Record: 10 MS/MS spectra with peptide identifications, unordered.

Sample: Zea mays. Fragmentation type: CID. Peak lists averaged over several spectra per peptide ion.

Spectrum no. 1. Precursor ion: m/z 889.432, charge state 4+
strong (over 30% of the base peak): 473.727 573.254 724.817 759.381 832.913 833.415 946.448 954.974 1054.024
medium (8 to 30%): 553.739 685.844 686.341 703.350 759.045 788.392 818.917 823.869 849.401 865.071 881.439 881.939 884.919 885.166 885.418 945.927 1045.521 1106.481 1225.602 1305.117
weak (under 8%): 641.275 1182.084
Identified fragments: 946.448 is y9 | 724.817 is y14++ | 833.415 is b14++ isotope | 832.913 is b14++ | 759.381 is b13++ | 1054.024 is b18++ | 573.254 is y6 | 954.974 is b16++ | 473.727 is y9++ | 686.341 is y7 | 885.418 is prec-NH3++++ isotope | 823.869 is y16++ | 553.739 is y10++ | 884.919 is prec-H2O++++ | 885.166 is prec-NH3++++ | 945.927 is y18++ | 685.844 is b12++ | 881.939 is b15++ isotope | 1106.481 is y10 | 849.401 is y8 | 1305.117 is b23++ | 759.045 is b20+++ | 881.439 is b15++ | 1045.521 is b18-NH3++
Candidate peptides:
* LLDLHLHANDDLFFPFPTPASSC(cam)PYITASSAH - 90%

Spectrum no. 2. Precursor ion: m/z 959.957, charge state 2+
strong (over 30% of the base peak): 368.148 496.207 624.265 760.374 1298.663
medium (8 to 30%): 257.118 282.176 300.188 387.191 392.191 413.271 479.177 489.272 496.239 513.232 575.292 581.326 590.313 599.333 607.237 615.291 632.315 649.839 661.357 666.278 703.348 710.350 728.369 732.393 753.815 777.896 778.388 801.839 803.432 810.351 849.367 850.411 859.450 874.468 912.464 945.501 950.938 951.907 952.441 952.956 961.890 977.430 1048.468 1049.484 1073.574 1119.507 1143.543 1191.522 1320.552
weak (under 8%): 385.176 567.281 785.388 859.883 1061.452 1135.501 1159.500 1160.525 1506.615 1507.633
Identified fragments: 760.374 is y8 | 810.351 is y16++ | 728.369 is b7 | 1191.522 is y12 | 859.450 is y9 | 632.315 is y6 | 599.333 is b6 | 703.348 is y7 | 710.350 is b7-H2O | 282.176 is b3-H2O | 581.326 is b6-H2O | 413.271 is b4 | 387.191 is y3-H2O | 950.938 is prec-H2O++ | 300.188 is b3 | 575.292 is y5 | 801.839 is y16-NH3++ | 615.291 is y6-NH3 | 753.815 is y15++ | 1320.552 is y13 | 785.388 is b8 | 859.883 is y17++ | 1159.500 is b11 | 1507.633 is y15 isotope | 1506.615 is y15
Candidate peptides:
* LSVLGEEGC(cam)DVGAGGIEEK - 99%

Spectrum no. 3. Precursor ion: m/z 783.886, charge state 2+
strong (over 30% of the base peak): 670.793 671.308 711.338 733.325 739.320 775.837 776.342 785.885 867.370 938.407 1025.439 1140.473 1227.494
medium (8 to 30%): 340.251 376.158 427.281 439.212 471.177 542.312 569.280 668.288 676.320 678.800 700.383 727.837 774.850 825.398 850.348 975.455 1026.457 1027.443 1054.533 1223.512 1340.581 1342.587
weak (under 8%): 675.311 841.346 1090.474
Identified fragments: 1227.494 is y11 | 670.793 is y12++ | 739.320 is y6 | 1140.473 is y10 | 867.370 is y7 | 938.407 is y8 | 1025.439 is y9 | 427.281 is b4 | 668.288 is y5 | 1340.581 is y12 | 340.251 is b3 | 439.212 is y3 | 850.348 is y7-NH3 | 542.312 is b5 | 1026.457 is y9 isotope | 1027.443 is y9 2nd isotope | 700.383 is b7
Candidate peptides:
* LLISDSAQADNYEK - 99%

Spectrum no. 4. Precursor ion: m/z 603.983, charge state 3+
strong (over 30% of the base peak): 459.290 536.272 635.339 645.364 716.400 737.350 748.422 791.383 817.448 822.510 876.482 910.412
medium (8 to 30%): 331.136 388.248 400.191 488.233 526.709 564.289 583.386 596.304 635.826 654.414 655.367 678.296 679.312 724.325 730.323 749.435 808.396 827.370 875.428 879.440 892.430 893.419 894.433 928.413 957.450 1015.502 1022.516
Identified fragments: 645.364 is y6 | 716.400 is y7 | 791.383 is b6 | 817.448 is y8 | 459.290 is y5 | 678.296 is b5 | 892.430 is b7 | 893.419 is b7 isotope | 400.191 is int. AWAA | 388.248 is y4 | 488.233 is b8-H2O++ | 894.433 is b7 2nd isotope
Candidate peptides:
* MVFHYLTTTAWAAVAK - 99%

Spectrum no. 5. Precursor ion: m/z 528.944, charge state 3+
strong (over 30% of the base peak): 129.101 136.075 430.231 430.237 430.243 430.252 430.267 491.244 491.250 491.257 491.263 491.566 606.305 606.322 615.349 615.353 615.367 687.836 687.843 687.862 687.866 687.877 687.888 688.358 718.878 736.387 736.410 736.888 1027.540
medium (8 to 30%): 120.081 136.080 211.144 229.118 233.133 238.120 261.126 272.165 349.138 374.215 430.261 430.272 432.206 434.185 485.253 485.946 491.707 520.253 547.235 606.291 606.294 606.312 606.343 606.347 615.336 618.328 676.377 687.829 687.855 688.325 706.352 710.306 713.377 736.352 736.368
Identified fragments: 491.250 is y13+++ | 430.243 is y4 | 615.353 is y6 | 687.843 is y12++ | 136.075 is Imm-Y | 120.081 is Imm-F | 211.144 is b2 | 374.215 is b3 | 606.312 is y11++ | 736.368 is y13++
Candidate peptides:
* LPYGQTYFGKPTGR - 90%

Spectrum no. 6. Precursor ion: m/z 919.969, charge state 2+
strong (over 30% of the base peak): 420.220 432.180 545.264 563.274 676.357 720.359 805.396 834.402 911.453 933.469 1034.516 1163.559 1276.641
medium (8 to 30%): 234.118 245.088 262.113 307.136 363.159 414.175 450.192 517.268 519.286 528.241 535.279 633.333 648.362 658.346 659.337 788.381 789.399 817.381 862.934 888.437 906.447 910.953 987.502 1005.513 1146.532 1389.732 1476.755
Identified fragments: 1163.559 is y10 | 545.264 is b5-H2O | 834.402 is y7 | 563.274 is b5 | 676.357 is b6 | 1034.516 is y9 | 933.469 is y8 | 432.180 is b4-H2O | 1276.641 is y11 | 720.359 is y6 | 911.453 is prec-NH3++ | 805.396 is b7 | 420.220 is y3 | 659.337 is b6-NH3 | 658.346 is b6-H2O | 363.159 is b3 | 910.953 is prec-H2O++ | 450.192 is b4 | 535.279 is a5 | 262.113 is b2 | 987.502 is b9-H2O | 789.399 is y14++ | 888.437 is b8-H2O | 307.136 is y2 | 906.447 is b8 | 633.333 is y5 | 234.118 is a2 | 648.362 is a6 | 519.286 is y4 | 788.381 is b7-NH3 | 1005.513 is b9 | 1476.755 is y13 | 817.381 is y7-NH3 | 1146.532 is y10-NH3 | 1389.732 is y12 | 245.088 is b2-NH3 | 862.934 is y15++
Candidate peptides:
* NFTSLIETVNSNVLC(cam)K - 99%

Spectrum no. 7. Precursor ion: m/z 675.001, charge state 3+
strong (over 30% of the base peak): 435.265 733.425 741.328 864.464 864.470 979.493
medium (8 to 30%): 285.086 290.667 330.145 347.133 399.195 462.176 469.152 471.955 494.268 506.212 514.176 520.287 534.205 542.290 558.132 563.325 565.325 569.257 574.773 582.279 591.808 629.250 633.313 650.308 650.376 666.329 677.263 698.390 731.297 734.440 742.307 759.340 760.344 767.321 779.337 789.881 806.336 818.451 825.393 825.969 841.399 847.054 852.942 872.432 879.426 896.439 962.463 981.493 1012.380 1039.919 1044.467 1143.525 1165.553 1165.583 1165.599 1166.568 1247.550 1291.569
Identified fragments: 733.425 is y6 | 435.265 is y3 | 979.493 is y8 | 741.328 is b7-H2O | 864.470 is y7 | 1165.583 is y9 | 399.195 is b4 | 1166.568 is y9 isotope | 742.307 is b7-NH3 | 734.440 is y6 isotope | 347.133 is int. C(cam)SV | 574.773 is y9-NH3++ | 896.439 is y15-H2O++ | 563.325 is y4 | 759.340 is b7 | 494.268 is b5-H2O | 962.463 is y8-NH3
Candidate peptides:
* NVANIC(cam)SVWDMGLQLFR - 99%

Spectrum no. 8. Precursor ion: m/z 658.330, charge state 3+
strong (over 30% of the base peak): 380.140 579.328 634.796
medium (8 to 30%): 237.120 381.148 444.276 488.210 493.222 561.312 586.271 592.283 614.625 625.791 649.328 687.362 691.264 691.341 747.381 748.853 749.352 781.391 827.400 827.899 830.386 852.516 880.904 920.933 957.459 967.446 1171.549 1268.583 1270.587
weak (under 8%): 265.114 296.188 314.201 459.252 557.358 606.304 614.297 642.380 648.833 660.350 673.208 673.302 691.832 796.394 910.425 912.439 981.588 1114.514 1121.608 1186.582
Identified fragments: 634.796 is y12++ | 579.328 is y5 | 380.140 is int. TYD | 586.271 is y11++ | 967.446 is y9 | 880.904 is y16++ | 1268.583 is y12 | 691.341 is y13++ | 488.210 is int. PGFGE | 830.386 is y15++ | 781.391 is y7 | 381.148 is int. TYD isotope | 493.222 is int. TYDL | 625.791 is y12-H2O++ | 237.120 is int. TY-CO | 749.352 is y14++ isotope | 687.362 is b6-H2O | 748.853 is y14++ | 691.832 is y13++ isotope | 910.425 is y8 | 314.201 is b3 | 1114.514 is y10 | 265.114 is int. TY | 459.252 is b4-H2O
Candidate peptides:
* LVTYDLPGFGESDPHIGR - 99%

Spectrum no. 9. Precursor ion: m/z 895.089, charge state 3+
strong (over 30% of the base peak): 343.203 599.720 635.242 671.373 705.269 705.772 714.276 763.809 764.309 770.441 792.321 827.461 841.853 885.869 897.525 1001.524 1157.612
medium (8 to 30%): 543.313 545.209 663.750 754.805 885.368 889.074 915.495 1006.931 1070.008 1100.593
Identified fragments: 671.373 is y7 | 1001.524 is y11 | 1157.612 is y13 | 792.321 is b16++ | 714.276 is b14++ | 705.772 is b14-H2O++ isotope | 764.309 is b15++ isotope | 841.853 is b17++ | 827.461 is y9 | 705.269 is b14-H2O++ | 599.720 is b11++ | 635.242 is b12++ | 763.809 is b15++ | 343.203 is y3 | 885.869 is b18++ isotope | 770.441 is y8 | 754.805 is b15-H2O++ | 889.074 is prec-H2O+++ | 663.750 is b13++ | 1006.931 is b21++ | 885.368 is b18++ | 543.313 is y5 | 545.209 is b4 | 1100.593 is y12 | 1070.008 is y24++
Candidate peptides:
* (ac)-MFSHGADSAHDAGTVGVSSGVGATVPAR - 99%

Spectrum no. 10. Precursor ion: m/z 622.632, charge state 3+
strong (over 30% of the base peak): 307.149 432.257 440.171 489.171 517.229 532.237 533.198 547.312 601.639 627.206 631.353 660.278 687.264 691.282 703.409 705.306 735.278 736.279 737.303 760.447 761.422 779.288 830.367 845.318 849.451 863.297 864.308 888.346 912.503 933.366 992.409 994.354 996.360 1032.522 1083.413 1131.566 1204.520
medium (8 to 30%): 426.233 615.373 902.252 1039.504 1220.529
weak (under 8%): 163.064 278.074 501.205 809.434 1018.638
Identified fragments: 760.447 is y6 | 307.149 is y2 | 533.198 is b6 | 864.308 is b9 | 735.278 is b8 | 1131.566 is y9
Candidate peptides:
* MAGESGAMEEIINLLC(cam)K - 90%